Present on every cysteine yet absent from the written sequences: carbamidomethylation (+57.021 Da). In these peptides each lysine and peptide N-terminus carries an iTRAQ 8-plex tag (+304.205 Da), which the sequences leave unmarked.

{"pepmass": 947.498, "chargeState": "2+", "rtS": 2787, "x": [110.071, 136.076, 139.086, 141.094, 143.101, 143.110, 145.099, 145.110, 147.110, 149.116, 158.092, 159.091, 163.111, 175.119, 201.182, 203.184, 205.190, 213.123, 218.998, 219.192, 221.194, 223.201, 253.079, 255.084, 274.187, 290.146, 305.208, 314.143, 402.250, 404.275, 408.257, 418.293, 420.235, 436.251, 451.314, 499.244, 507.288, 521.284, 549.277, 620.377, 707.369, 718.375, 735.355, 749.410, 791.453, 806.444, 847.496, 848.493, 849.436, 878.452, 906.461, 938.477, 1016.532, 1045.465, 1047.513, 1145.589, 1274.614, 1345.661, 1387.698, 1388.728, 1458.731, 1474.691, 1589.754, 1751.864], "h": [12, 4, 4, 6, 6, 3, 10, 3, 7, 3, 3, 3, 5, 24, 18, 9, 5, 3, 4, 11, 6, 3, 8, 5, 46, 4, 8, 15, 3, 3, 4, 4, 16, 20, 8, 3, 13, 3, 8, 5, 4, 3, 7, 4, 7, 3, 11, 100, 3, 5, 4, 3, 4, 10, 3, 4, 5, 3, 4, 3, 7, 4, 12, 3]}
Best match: MAIEEAQVSIEDVR (99%)
Modifications: only the fixed ones; Calculated mass: 1892.9820 Da; Intensity explained: 30%; Source protein: 3-oxoacyl-[acyl-carrier-protein] synthase (C7M84_006120, A0A3R7MFZ4); Position in protein: 294-307; Species: Penaeus vannamei; Precursor neutral mass: 1892.981 Da; Order taken from the database: A6-V8, S9-D12
Explained peaks:
y1 175.119
y2 274.187
y6 718.375
y9 1016.532
y10 1145.589
y11 1274.614
y12 1387.698
y13 1458.731
b1 436.251
b2 507.288
b3 620.377
b4 749.410
b5 878.452
y1-NH3 158.092
a1 408.257
precursor-H2O^2 938.477
intact tag 305.208

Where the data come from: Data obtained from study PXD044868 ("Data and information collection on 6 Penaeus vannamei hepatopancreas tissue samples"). The sample under study is from Penaeus vannamei. Experimental condition: material: hepatopancreas; treatment: white spot syndrome virus infection; time: 12 h post infection. For digestion, trypsin was used. Instrument of acquisition: Q Exactive HF.